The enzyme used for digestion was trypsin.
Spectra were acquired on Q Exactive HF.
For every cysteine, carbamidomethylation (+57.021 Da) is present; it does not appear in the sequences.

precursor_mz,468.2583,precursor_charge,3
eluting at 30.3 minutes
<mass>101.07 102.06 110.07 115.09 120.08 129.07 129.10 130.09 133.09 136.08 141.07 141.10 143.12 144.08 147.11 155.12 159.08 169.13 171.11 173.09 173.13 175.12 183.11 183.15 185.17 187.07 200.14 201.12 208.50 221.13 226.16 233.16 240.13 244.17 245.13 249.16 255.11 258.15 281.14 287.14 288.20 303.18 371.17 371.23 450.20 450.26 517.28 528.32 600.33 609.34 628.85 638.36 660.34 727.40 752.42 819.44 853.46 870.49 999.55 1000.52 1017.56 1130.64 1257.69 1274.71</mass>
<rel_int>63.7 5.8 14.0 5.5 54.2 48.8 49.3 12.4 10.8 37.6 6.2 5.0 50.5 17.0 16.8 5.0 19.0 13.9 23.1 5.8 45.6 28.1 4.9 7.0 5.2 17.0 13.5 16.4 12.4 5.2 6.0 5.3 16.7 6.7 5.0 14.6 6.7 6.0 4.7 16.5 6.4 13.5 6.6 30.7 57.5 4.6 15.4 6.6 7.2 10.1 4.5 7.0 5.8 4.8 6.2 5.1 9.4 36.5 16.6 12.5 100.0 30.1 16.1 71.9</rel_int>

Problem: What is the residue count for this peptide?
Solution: Length: 13 residues.

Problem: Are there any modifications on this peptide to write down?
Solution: No, nothing to report.

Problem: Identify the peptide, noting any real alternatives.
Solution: GAGSIFTSHTRLR
Chance of being right: 99%

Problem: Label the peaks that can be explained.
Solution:
101.07	a(2)
110.07	immonium H
120.08	immonium F
129.07	b(2)
173.13	internal SI-28
175.12	y(1)
183.11	internal SI-18
201.12	internal SI
240.13	internal GSI-18
255.11	b(4)-18
258.15	internal GSI
288.20	y(2)
528.32	y(4)-17
609.34	y(10)(2+)
628.85	y(11)-18(2+)
752.42	y(6)-17
853.46	y(7)-17
870.49	y(7)
999.55	y(8)-18
1000.52	y(8)-17
1017.56	y(8)
1130.64	y(9)
1257.69	y(11)-17
1274.71	y(11)

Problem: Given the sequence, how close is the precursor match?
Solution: The calculated m/z comes out at 468.2565, for an error of +3.8 ppm.

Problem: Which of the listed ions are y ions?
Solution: y1, y2, y7, y8, y9, y10 and y11.

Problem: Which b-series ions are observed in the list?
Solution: b2.

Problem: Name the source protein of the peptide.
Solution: Large ribosomal subunit protein uL2B (RPL2B, P0CX46), residues 11 to 23.